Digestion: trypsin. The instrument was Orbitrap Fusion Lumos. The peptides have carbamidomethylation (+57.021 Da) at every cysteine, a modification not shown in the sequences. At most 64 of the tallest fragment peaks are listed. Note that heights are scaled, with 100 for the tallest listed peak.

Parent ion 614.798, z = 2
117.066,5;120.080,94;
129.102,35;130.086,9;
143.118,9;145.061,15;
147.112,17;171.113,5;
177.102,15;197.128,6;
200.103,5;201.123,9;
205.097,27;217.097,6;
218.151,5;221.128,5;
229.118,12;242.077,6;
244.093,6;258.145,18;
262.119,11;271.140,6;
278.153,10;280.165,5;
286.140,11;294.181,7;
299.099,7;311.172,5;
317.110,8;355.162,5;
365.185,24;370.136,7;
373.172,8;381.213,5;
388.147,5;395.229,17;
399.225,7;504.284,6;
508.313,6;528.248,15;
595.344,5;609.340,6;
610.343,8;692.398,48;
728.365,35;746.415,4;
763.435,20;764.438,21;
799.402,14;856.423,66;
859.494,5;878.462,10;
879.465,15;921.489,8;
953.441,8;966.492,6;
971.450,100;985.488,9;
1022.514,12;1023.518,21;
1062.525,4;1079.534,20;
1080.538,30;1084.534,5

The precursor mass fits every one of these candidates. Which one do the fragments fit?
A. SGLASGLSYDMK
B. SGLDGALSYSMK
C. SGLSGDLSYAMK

B, that is, SGLDGALSYSMK. Count the b and y ions that match: 6 for A, 12 for B and 6 for C.

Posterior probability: 0.99
Explained peaks: 117.066 is a2, 129.102 is y1-H2O, 130.086 is y1-NH3, 145.061 is b2, 147.112 is y1, 244.093 is int DGA, 258.145 is b3, 278.153 is y2, 286.140 is int GLD, 355.162 is b4-H2O, 365.185 is y3, 373.172 is b4, 528.248 is y4, 728.365 is y6, 799.402 is y7, 856.423 is y8, 953.441 is y9-H2O, 971.450 is y9, 1084.534 is y10